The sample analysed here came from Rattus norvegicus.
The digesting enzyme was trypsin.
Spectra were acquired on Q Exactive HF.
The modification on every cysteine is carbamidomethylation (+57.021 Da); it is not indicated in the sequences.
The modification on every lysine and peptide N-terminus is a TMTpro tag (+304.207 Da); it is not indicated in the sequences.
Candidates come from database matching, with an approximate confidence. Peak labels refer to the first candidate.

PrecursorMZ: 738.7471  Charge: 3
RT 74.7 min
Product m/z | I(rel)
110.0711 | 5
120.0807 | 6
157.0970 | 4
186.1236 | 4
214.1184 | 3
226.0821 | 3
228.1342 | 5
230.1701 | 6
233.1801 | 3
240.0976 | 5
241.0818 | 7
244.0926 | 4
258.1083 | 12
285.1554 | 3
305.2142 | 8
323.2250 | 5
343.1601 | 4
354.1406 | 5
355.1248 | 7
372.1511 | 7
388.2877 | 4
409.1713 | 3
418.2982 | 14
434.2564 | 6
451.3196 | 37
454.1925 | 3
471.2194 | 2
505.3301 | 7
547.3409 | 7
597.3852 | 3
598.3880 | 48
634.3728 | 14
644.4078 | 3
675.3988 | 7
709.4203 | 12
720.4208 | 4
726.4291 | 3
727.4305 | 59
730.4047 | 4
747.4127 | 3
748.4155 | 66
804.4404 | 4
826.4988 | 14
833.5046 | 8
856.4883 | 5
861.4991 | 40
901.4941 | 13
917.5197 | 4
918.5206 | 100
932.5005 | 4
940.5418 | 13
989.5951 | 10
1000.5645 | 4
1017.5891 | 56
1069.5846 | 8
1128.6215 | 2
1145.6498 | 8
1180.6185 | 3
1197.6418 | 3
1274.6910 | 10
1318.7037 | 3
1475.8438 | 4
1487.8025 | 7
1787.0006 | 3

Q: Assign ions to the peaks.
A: 451.3196 (y1 +K), 598.3880 (y2 +F), 727.4305 (y3 +E), 826.4988 (y4 +V), 940.5418 (y5 +N), 1069.5846 (y6 +E), 1197.6418 (y7 +Q), 418.2982 (b1 +L), 505.3301 (b2 +S), 634.3728 (b3 +E), 748.4155 (b4 +N), 861.4991 (b5 +L), 918.5206 (b6 +G), 1017.5891 (b7 +V), 1145.6498 (b8 +Q), 1274.6910 (b9 +E), 1487.8025 (b11 +NV), 709.4203 (y3-H2O), 1180.6185 (y7-NH3), 730.4047 (b4-H2O), 901.4941 (b6-NH3), 1000.5645 (b7-NH3), 1128.6215 (b8-NH3), 720.4208 (a4), 833.5046 (a5), 989.5951 (a7), 157.0970 (internal GV), 186.1236 (internal NV-CO), 214.1184 (internal NV), 226.0821 (internal EN-H2O), 228.1342 (internal NL), 240.0976 (internal QE-H2O), 244.0926 (internal EN), 258.1083 (internal QE), 285.1554 (internal NLG), 343.1601 (internal ENV), 354.1406 (internal QEN-H2O), 372.1511 (internal QEN), 471.2194 (internal VQEN), 120.0807 (immonium F), 305.2142 (whole tag)

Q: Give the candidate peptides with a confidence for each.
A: LSENLGVQENVEFK 99%

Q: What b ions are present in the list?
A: b1, b2, b3, b4, b5, b6, b7, b8, b9 and b11.